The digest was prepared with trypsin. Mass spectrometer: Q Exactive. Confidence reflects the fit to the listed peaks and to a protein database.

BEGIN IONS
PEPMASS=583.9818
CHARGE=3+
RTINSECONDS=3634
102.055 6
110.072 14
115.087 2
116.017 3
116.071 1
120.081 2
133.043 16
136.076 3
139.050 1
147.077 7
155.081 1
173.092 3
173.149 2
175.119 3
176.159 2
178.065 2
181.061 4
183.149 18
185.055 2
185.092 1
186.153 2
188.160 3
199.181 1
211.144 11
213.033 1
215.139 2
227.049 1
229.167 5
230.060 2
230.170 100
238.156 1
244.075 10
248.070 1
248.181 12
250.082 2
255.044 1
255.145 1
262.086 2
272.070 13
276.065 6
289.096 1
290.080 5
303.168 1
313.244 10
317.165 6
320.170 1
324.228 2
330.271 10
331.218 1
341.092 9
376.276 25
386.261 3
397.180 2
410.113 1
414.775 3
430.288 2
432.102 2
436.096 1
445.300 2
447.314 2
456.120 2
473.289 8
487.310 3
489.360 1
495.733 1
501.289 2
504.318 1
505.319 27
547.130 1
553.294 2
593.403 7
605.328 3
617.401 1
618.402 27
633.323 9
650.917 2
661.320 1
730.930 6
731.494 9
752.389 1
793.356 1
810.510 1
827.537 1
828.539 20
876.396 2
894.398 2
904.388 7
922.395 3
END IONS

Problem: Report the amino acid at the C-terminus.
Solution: K = lysine.

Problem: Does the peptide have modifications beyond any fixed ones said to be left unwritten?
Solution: Yes. On the peptide: carbamidomethylation on C2, carbamidomethylation on C3, a TMT 6/10/11-plex tag on K5 and a TMT 6/10/11-plex tag on K10.

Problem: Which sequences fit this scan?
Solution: {"EC[Carbamidomethyl]C[Carbamidomethyl]DK[TMT6plex]PLLEK[TMT6plex]": "99%"}

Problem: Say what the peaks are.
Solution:
- 102.055: a1
- 133.043: immonium C(cam)
- 230.170: tag ion
- 262.086: a2
- 272.070: b2-H2O
- 290.080: b2
- 324.228: int PLL
- 376.276: y1
- 414.775: y5++
- 432.102: b3-H2O
- 436.096: int C[Carbamidomethyl]C[Carbamidomethyl]D
- 487.310: y2-H2O
- 505.319: y2
- 547.130: b4-H2O
- 593.403: y6++
- 618.402: y3
- 633.323: int C[Carbamidomethyl]DK[TMT6plex]
- 650.917: y7++
- 730.930: y8++
- 793.356: int C[Carbamidomethyl]C[Carbamidomethyl]DK[TMT6plex]
- 828.539: y5
- 894.398: a5
- 904.388: b5-H2O
- 922.395: b5

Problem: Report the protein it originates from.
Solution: Albumin (ALB, P02769), residues 300 to 309.